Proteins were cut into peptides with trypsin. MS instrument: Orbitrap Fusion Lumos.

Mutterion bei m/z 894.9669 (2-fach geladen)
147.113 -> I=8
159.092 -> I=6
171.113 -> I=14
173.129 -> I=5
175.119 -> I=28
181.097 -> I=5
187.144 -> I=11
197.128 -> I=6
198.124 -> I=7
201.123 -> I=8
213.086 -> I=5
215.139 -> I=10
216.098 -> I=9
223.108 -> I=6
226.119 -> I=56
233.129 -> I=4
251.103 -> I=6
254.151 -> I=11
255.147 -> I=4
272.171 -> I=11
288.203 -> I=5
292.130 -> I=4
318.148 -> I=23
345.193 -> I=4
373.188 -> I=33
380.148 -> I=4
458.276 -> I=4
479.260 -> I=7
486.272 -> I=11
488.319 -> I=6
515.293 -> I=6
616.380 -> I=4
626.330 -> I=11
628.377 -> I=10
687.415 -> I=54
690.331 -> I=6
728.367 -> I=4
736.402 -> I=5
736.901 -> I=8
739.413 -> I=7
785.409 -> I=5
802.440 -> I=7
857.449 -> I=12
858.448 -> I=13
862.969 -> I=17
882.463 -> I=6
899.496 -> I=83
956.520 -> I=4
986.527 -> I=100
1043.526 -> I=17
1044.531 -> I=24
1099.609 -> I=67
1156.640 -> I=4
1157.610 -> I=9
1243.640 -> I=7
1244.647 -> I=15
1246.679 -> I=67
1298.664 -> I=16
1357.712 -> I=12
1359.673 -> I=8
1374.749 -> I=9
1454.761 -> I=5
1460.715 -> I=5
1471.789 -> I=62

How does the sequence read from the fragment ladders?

Precursor m/z = 894.9669, charge = 2+, neutral mass = 1787.919 Da.

y-ion ladder, read starting at the C-terminus, from H2O plus a proton (19.018):
y1 175.119: +156.101 = R
y2 288.203: +113.084 = L/I
y4 488.319: +200.116 = a gap, perhaps L/I + S, or T + V
y5 616.380: +128.061 = Q
y6 687.415: +71.035 = A
y7 802.440: +115.025 = D
y8 899.496: +97.056 = P
y9 986.527: +87.031 = S
y10 1099.609: +113.082 = L/I
y11 1246.679: +147.070 = F
y12 1374.749: +128.070 = Q
y13 1471.789: +97.040 = P
MH+ minus the last y ion: 317.14 = a gap, perhaps M + W

b series | from N-terminus | start H+ (1.007):
b2 171.113: +170.106 = a gap, perhaps A + V, or G + L/I
b3 318.148: +147.035 = M(+15.99)
b ion 690.331: +372.183 = a gap of unknown composition

Sequence with mass gaps: <170.106>M(+15.99)PQFLSPDAQ<200.116>LR. I and L are not distinguished.

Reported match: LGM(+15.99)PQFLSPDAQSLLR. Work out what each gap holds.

LG weighs 170.106, for the gap of 170.106.
SL weighs 200.116, for the gap of 200.116.
Total: 1787.924 Da calculated, 1787.919 Da from the precursor.

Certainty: 99%
Ion assignments: {"b2": 171.113, "LS-28 internal": 173.129, "y1": 175.119, "PQ-28 internal": 198.124, "LS internal": 201.123, "PD internal": 213.086, "QS internal": 216.098, "PQ internal": 226.119, "b3-64": 254.151, "y2": 288.203, "b3": 318.148, "PQF internal": 373.188, "b5-64": 479.260, "PQFL internal": 486.272, "y4": 488.319, "y5": 616.380, "b6-64": 626.330, "y6": 687.415, "b6": 690.331, "y13^2": 736.402, "y13^2 iso1": 736.901, "b7-64": 739.413, "b7-18": 785.409, "y7": 802.440, "parent-64^2": 862.969, "y8-17": 882.463, "y8": 899.496, "y9": 986.527, "y10": 1099.609, "y11": 1246.679, "y12-17": 1357.712, "y12": 1374.749, "y13-17": 1454.761, "y13": 1471.789}